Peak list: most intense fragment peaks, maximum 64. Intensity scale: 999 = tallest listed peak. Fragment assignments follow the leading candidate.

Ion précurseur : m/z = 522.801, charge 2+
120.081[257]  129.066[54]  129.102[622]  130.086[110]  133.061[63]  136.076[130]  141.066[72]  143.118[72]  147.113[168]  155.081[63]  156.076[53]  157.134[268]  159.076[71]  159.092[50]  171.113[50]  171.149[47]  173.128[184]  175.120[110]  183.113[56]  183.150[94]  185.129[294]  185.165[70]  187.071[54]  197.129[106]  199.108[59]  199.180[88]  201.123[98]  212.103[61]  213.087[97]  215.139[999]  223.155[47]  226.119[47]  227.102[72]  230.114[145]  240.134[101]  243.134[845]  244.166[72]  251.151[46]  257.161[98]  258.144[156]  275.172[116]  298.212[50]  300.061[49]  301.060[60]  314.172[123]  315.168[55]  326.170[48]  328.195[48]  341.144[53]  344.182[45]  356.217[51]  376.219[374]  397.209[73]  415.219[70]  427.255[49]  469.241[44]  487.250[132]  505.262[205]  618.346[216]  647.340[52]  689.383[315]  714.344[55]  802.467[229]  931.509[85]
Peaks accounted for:
147.113 y1
275.172 y2
376.219 y3
505.262 y4
618.346 y5
689.383 y6
802.467 y7
931.509 y8
243.134 b2
356.217 b3
427.255 b4
129.102 y1-H2O
130.086 y1-NH3
257.161 y2-H2O
258.144 y2-NH3
487.250 y4-H2O
215.139 a2
157.134 int IA-CO
185.129 int IA
212.103 int TQ-H2O
230.114 int TQ
298.212 int IAI
314.172 int EIA
326.170 int IET-H2O
344.182 int IET
415.219 int AIET
ID: IEIAIETQK [secure, 99%]
Calculated mass: 1043.5863 Da
Matched intensity: 67%
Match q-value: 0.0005
Precursor neutral mass: 1043.587 Da
Residues the ladder does not order: none

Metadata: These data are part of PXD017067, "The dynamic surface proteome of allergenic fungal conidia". Experimental condition: organism: Alternaria alternata; material: resting conidia. The peptides result from digestion with trypsin. Measurements were performed with Q Exactive as the instrument.